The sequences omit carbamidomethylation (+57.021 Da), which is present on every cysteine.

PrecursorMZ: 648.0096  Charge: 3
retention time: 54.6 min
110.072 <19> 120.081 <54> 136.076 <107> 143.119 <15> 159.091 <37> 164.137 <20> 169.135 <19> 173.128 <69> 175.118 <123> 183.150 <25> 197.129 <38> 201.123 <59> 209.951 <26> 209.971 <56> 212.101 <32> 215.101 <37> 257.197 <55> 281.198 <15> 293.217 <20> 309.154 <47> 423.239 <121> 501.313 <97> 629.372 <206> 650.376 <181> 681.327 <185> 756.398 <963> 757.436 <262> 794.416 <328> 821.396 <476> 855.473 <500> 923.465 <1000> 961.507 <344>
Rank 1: SGPRPADLEYVQQALAAR
Chance of being right: 0.90
Modified residues: none
Elemental formula: C84H136N26O27
Calculated monoisotopic mass: 1941.0068 Da
Mass error: +0.1 ppm
Matched intensity: 42%
Protein: Lariat debranching enzyme C-terminal domain-containing protein (CHLRE_02g146950v5, A0A2K3E3P4)
Position in protein: 374-391
Protein's organism: Chlamydomonas reinhardtii
Measured neutral mass: 1941.007 Da
Annotated peaks: imm. Y (136.076), y1 (175.118), y5 (501.313), y6 (629.372), b7 (681.327), y7 (757.436), b8 (794.416), b9 (923.465)

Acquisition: Organism of origin: Chlamydomonas reinhardtii. Proteins were cut into peptides with trypsin. Spectrometer: Q Exactive HF.